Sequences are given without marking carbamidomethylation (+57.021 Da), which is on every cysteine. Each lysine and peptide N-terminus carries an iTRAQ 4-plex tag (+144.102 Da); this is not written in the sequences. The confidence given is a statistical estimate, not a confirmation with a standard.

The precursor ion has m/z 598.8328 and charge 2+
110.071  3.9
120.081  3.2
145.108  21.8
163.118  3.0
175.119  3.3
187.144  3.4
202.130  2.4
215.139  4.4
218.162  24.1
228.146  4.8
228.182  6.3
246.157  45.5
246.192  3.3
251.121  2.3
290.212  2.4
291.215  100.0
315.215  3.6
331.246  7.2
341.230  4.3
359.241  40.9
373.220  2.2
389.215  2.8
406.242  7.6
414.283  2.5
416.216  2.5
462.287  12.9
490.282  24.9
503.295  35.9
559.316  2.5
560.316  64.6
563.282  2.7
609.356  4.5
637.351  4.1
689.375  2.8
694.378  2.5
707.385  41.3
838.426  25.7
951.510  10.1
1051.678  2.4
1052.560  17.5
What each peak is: y_1 (291.22), y_2 (406.24), y_3 (503.30), y_4 (560.32), y_5 (707.39), y_6 (838.43), y_7 (951.51), b_1 (246.16), b_2 (359.24), b_3 (490.28), b_4 (637.35), b_5 (694.38), y_2-NH3 (389.22), y_5-H2O (689.38), b_2-H2O (341.23), a_1 (218.16), a_2 (331.25), a_3 (462.29), a_4 (609.36), immonium F (120.08), whole tag (145.11)
Matches:
1. TIMFGPDK (99%)
Modifications: only the fixed ones
Formula: C49[13C]6H89N11[15N]2O14S
Theoretical neutral mass: 1195.6515 Da
Error: -0.3 ppm
Backbone bonds with an ion: 7 of 7
Measured neutral mass: 1195.651 Da
Specificity: one end was not made by the enzyme

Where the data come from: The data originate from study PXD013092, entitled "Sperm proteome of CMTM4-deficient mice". The sample analysed here came from Mus musculus. Recorded for this sample: material: sperm; itraq mix: Cmtm4 knockout and wild type. Digestion enzyme: trypsin. Spectrometer: Q Exactive.